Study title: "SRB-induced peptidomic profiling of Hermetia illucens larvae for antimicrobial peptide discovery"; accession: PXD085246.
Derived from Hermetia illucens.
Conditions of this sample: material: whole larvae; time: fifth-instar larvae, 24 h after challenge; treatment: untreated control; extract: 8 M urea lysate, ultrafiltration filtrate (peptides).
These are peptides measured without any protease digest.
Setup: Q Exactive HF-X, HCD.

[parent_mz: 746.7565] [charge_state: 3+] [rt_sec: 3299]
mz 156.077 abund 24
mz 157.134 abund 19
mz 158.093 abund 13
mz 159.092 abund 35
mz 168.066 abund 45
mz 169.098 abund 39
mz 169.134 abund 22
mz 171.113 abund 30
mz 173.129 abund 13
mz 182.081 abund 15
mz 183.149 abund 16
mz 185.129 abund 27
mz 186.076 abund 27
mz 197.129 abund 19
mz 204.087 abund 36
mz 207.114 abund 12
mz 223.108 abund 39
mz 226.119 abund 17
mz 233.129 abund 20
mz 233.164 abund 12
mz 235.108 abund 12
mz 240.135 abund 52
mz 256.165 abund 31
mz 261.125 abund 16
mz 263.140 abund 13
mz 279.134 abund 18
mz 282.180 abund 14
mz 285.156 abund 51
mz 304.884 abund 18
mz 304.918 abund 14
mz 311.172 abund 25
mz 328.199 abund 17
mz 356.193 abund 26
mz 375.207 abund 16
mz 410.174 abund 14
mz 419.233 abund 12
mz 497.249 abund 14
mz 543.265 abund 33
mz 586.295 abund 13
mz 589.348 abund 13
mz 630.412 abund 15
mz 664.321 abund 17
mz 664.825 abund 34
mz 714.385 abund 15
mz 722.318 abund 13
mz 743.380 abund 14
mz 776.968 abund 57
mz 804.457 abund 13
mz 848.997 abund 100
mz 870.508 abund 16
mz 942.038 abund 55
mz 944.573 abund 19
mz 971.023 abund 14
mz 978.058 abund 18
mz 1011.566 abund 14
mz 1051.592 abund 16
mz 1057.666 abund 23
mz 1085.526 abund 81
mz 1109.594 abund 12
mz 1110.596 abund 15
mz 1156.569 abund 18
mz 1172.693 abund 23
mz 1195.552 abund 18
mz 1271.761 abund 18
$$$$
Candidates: {"GLNAWGSPLAVDLWKKKRAQ": "99%"}
Modifications: none
Calculated monoisotopic mass: 2237.2433 Da
Bond coverage: 10 of 19
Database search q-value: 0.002
Order not fixed by the main ion series: G1-L2, G6-S7, P8-A10, W14-K15, K16-Q20
Fragment annotation:
y5 630.41
y7 944.57
y8 1057.67
y9 1172.69
y10 1271.76
y13^2 776.97
y15^2 849.00
y16^2 942.04
b2 171.11
b3 285.16
b4 356.19
a4 328.20
int. PLA 282.18
W immonium 159.09